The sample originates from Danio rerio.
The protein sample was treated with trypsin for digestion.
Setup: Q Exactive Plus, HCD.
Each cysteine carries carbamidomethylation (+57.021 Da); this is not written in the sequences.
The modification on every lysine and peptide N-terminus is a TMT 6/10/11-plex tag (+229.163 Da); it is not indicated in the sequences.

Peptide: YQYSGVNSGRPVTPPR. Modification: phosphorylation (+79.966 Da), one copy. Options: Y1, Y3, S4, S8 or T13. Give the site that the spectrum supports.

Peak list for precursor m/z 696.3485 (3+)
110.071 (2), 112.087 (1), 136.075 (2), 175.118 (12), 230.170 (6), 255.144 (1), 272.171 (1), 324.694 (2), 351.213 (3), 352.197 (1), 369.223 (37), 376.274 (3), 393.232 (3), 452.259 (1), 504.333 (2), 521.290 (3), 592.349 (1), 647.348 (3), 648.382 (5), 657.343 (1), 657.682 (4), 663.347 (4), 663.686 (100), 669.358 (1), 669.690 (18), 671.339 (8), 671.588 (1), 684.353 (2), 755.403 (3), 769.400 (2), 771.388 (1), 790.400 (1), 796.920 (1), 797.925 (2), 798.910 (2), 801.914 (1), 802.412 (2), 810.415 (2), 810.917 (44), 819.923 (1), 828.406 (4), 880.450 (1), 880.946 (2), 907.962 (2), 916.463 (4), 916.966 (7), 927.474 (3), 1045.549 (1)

With the modification at T13, the peptide reads YQYSGVNSGRPVT[Phospho]PPR. Looking at b10++ at 671.339 and b12++ at 769.400, the match is with T13, not with S8. Supporting ion data: b10++ at 671.339, b5 at 828.406 and b6 at 927.474. Fit: T13, not S4. The modification must be on T13, not on Y3, to fit b10++ at 671.339, b5 at 828.406 and b6 at 927.474.

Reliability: 99%
Identified fragments: 112.087 is imm(R-NH3); 136.075 is imm(Y); 175.118 is y1; 230.170 is tag ion; 255.144 is y2-NH3; 272.171 is y2; 324.694 is y6-H3PO4++; 351.213 is y3-H2O; 352.197 is y3-NH3; 369.223 is y3; 393.232 is b1; 452.259 is y4-H3PO4; 521.290 is b2; 648.382 is y6-H3PO4; 663.686 is p-H3PO4+++; 671.339 is b10++; 684.353 is b3; 769.400 is b12++; 771.388 is b4; 798.910 is y15-H3PO4++; 810.917 is b13-H3PO4++; 828.406 is b5; 907.962 is b15-H3PO4++; 927.474 is b6